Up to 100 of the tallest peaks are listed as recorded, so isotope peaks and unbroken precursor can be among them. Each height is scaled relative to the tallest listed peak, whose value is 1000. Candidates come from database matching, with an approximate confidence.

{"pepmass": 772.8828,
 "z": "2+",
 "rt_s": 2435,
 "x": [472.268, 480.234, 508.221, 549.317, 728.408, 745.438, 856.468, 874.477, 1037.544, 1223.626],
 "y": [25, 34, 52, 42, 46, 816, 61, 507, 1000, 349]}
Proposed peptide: SSFWYEPVFQVR, probability 0.90
Molecular formula: C75H101N17O19
Error: +3.3 ppm
Matched intensity: 98%
Bonds covered: 5 of 11
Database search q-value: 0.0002
Measured neutral mass: 1543.751 Da
Assigned peaks: 549.317 -> y4 | 745.438 -> y6 | 874.477 -> y7 | 1037.544 -> y8 | 1223.626 -> y9 | 508.221 -> b4 | 728.408 -> y6-NH3 | 856.468 -> y7-H2O

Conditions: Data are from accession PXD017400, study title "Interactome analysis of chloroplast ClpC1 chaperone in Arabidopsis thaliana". Species: Arabidopsis thaliana. Experimental condition: material: rosette leaf, StrepTactin affinity eluate. Digest: trypsin. Analysis was carried out on Q Exactive.